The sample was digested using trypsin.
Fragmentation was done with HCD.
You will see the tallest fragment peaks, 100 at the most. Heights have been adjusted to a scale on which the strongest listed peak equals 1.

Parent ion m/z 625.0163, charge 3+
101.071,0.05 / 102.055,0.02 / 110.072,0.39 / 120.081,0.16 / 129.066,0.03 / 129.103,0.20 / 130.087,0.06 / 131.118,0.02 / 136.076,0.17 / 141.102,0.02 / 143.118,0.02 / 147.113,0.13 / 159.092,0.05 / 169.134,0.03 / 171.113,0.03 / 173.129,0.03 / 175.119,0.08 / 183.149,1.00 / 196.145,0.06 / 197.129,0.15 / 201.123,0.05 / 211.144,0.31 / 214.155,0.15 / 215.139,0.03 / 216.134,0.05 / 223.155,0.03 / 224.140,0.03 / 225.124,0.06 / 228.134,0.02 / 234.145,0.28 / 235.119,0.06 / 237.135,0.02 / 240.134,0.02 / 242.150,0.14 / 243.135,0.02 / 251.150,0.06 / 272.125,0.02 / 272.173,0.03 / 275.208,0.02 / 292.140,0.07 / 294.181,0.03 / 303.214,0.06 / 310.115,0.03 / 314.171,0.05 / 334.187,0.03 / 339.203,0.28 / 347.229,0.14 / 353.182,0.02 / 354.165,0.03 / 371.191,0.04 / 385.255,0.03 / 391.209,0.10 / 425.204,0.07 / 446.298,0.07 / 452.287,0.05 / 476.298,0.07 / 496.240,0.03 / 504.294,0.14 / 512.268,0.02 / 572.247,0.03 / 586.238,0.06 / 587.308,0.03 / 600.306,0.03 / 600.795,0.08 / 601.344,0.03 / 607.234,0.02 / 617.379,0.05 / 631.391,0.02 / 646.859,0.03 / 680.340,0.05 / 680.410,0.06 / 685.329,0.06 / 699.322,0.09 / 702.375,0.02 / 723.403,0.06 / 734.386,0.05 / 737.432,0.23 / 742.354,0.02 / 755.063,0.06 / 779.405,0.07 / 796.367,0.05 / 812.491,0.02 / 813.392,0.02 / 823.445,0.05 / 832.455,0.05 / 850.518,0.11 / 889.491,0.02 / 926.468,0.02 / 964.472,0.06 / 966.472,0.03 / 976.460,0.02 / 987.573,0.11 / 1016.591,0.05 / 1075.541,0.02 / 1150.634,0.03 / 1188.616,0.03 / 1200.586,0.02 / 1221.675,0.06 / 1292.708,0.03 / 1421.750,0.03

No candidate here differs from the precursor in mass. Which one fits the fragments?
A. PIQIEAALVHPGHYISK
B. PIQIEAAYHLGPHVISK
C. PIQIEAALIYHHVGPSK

B, PIQIEAAYHLGPHVISK.

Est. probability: 0.99
Ion assignments: 147.113: y1+ | 234.145: y2+ | 347.229: y3+ | 446.298: y4+ | 680.410: y6+ | 737.432: y7+ | 850.518: y8+ | 987.573: y9+ | 1150.634: y10+ | 1221.675: y11+ | 1292.708: y12+ | 646.859: y12++ | 1421.750: y13+ | 211.144: b2+ | 339.203: b3+ | 452.287: b4+ | 723.403: b7+ | 512.268: b9++ | 129.103: y1-H2O+ | 130.087: y1-NH3+ | 216.134: y2-H2O+ | 215.139: y4-NH3++ | 702.375: y13-H2O++ | 823.445: y15-NH3++ | 183.149: a2+ | 143.118: int(LG-CO) | 171.113: int(LG) | 173.129: int(IS-CO) | 201.123: int(IS) | 214.155: int(IQ-CO) | 223.155: int(HL-CO) | 225.124: int(IE-H2O) | 235.119: int(PH) | 237.135: int(HV) | 242.150: int(IQ) | 243.135: int(IE) | 251.150: int(HL) | 272.125: int(EAA) | 292.140: int(GPH) | 314.171: int(IEA) | 334.187: int(PHV) | 353.182: int(QIE-H2O) | 371.191: int(QIE) | 391.209: int(GPHV) | 101.071: imm. Q | 102.055: imm. E | 110.072: imm. H | 136.076: imm. Y